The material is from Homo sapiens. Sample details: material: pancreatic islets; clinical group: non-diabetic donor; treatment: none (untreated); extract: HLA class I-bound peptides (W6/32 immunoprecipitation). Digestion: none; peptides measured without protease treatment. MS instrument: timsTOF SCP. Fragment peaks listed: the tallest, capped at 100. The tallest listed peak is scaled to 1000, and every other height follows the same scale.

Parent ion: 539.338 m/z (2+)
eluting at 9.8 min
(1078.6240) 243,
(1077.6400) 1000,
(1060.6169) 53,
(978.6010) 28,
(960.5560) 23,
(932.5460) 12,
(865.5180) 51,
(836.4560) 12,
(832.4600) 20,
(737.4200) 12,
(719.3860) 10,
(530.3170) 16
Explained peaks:
- 530.3170: p-H2O²⁺
- 719.3860: y6-H2O
- 737.4200: y6
- 865.5180: y7
- 960.5560: y8-H2O
- 978.6010: y8
Top candidate: VIKEKSVFK [probable]
Species: Homo sapiens
Neutral mass: 1076.661 Da
Residues whose order the peaks leave open: E4-K9